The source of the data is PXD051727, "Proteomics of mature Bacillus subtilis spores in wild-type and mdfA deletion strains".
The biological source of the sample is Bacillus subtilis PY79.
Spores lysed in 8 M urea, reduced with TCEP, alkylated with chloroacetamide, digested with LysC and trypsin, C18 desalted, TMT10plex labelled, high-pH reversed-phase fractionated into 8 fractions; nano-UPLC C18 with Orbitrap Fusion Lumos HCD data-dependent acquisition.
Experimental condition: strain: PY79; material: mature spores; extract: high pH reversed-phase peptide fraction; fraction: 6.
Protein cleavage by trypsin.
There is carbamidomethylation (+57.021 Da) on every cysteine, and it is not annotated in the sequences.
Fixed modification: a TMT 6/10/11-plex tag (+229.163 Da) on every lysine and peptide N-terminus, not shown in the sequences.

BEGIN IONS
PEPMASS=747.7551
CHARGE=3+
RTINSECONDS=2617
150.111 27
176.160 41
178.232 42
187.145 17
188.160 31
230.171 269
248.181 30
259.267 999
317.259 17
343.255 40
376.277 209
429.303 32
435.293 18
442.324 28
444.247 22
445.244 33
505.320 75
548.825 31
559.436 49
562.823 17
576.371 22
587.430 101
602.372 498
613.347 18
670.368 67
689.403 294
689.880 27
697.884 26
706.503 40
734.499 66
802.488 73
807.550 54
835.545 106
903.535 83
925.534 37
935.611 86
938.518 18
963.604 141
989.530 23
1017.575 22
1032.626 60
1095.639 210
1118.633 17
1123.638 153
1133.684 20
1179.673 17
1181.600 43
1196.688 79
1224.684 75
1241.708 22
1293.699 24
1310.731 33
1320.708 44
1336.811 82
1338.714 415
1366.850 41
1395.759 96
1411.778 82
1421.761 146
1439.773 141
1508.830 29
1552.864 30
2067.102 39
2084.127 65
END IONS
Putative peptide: KFTQCTNTISPEK [99%]
Monoisotopic mass: 2240.2443 Da; Intensity explained: 54%; Protein: Spore coat protein E (cotE, P14016); Protein's organism: Bacillus subtilis; Precursor neutral mass: 2240.243 Da
Peaks accounted for: tag ion = 230.171, y1+ = 376.277, y2+ = 505.320, a1+ = 559.436, b1+ = 587.430, y3+ = 602.372, y4+ = 689.403, a2+ = 706.503, b2+ = 734.499, y5+ = 802.488, a3+ = 807.550, b3+ = 835.545, y6+ = 903.535, a4+ = 935.611, b4+ = 963.604, y7+ = 1017.575, a5+ = 1095.639, y8+ = 1118.633, b5+ = 1123.638, a6+ = 1196.688, b6+ = 1224.684, b7-H2O+ = 1320.708, a8+ = 1411.778, b8-H2O+ = 1421.761, b8+ = 1439.773, b9+ = 1552.864